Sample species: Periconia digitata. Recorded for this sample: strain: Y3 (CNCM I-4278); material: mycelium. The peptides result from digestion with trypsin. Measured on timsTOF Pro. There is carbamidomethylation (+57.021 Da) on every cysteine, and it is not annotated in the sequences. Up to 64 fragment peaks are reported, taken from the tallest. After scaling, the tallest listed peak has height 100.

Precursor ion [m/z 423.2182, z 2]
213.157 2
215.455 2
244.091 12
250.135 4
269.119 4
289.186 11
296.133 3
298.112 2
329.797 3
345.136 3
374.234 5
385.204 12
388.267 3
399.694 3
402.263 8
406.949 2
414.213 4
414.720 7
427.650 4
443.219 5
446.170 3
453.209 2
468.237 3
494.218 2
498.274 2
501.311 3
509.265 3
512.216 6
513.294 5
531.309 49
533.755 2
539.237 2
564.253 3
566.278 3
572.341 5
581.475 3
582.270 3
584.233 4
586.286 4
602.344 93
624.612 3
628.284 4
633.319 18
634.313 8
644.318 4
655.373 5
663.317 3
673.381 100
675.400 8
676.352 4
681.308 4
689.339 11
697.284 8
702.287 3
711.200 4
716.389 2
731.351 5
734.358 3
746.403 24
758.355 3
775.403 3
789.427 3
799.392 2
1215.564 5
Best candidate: GDAAELAAK - secure, 99%
Chemical formula: C35H60N10O14; Intensity explained: 58%; Bonds covered: 6 of 8; Organism: Periconia digitata; Precursor neutral mass: 844.422 Da; Residues whose order the peaks leave open: G1-D2, A8-K9
Interpreted peaks:
| m/z | ion |
|---|---|
| 289.186 | y3 |
| 402.263 | y4 |
| 531.309 | y5 |
| 602.344 | y6 |
| 673.381 | y7 |
| 244.091 | b3 |
| 628.284 | b7 |
| 513.294 | y5-H2O |
| 655.373 | y7-H2O |
| 539.237 | b6-H2O |
| 681.308 | b8-H2O |
| 414.213 | prec-H2O++ |
| 385.204 | int AAEL |